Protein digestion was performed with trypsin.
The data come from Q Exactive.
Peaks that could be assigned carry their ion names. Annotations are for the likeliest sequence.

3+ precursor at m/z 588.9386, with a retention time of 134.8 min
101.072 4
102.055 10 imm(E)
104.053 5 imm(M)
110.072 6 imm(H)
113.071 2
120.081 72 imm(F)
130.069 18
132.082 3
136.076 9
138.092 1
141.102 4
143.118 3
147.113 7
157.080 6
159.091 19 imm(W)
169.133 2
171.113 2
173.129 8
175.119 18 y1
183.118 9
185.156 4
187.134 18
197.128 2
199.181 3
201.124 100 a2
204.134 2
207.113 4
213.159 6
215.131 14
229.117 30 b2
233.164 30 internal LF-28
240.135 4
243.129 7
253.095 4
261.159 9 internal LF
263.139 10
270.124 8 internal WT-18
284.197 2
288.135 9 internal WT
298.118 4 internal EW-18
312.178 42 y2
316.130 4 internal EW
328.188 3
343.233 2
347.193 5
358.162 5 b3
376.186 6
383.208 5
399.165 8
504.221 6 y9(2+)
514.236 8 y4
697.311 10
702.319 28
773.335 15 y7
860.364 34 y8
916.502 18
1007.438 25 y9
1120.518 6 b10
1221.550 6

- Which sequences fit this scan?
  DLEWTLFSAGMSDHR (confidence 99%)

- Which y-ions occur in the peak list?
  y1, y2, y4, y7, y8 and y9.